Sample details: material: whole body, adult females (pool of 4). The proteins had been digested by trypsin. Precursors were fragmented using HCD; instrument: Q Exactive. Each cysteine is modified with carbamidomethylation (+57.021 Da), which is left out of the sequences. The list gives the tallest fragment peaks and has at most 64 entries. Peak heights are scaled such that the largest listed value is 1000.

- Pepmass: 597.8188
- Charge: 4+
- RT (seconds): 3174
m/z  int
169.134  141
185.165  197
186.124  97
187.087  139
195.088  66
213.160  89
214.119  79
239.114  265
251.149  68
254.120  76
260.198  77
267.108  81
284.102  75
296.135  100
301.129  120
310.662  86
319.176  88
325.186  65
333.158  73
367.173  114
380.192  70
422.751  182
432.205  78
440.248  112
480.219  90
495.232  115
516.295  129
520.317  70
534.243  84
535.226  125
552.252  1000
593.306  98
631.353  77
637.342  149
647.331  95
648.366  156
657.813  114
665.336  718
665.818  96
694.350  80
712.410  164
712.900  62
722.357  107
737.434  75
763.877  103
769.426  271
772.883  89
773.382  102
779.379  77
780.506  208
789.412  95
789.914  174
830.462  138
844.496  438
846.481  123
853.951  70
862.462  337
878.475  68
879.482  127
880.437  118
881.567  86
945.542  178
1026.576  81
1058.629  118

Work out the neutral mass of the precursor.
A neutral mass of 2387.246 Da follows from (m/z − 1.00728) × 4.

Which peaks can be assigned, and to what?
internal-NV-CO = 186.124 | internal-HG = 195.088 | internal-NV = 214.119 | b2 = 239.114 | internal-HL = 251.149 | y2 = 260.198 | internal-EH = 267.108 | b3 = 296.135 | internal-WN = 301.129 | internal-PVQ = 325.186 | b4 = 367.173 | internal-EHL = 380.192 | y7++ = 422.751 | internal-NVEH = 480.219 | b5 = 495.232 | y4 = 520.317 | b6-H2O = 534.243 | b6-NH3 = 535.226 | b6 = 552.252 | y5-NH3 = 631.353 | a7 = 637.342 | b7-H2O = 647.331 | b7 = 665.336 | b12++ = 665.818 | b13++ = 722.357 | b14-H2O++ = 763.877 | y13++ = 769.426 | b14++ = 772.883 | b14++ isotope = 773.382 | y14-CH4SO++ = 830.462 | y7 = 844.496 | y14-NH3++ = 853.951 | y14++ = 862.462 | y8 = 945.542 | y9 = 1058.629

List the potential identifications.
THGAQGLWNVEHLTPVQM(ox)LLK, confident, 99%

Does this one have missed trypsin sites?
Missed sites: 0.

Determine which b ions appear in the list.
b2, b3, b4, b5, b6, b7, b12, b13 and b14.

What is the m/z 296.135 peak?
m/z 296.135 corresponds to b3, i.e. the first 3 residues (THG), charge 1+.

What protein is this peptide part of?
Uncharacterized protein (PSYICH_LOCUS1754, A0A9P0CJC7), residues 225 to 245.